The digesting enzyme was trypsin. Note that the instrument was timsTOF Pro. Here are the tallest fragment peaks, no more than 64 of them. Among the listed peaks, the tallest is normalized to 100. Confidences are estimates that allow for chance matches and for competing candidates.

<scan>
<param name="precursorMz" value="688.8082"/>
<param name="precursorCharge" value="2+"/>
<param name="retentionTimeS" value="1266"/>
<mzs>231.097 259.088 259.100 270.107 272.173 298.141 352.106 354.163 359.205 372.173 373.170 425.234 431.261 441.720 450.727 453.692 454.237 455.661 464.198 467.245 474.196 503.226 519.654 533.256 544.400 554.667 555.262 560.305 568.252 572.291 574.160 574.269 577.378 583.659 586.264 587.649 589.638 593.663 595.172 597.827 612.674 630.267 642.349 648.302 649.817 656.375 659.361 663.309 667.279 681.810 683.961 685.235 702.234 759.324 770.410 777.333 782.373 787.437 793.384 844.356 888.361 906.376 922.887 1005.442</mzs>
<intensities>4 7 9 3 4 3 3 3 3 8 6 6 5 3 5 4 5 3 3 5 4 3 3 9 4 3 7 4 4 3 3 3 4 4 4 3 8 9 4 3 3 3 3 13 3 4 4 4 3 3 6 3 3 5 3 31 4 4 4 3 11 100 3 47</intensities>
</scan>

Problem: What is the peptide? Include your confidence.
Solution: EELVEEDSSSPR
Match confidence: high

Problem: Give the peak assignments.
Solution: 231.10: a_2, 259.09: b_2, 272.17: y_2, 354.16: b_3-H2O, 359.21: y_3, 372.17: b_3, 453.69: y_8 2+, 503.23: y_9 2+, 648.30: y_6, 759.32: y_7-H2O, 777.33: y_7, 844.36: b_7, 888.36: y_8-H2O, 906.38: y_8, 1005.44: y_9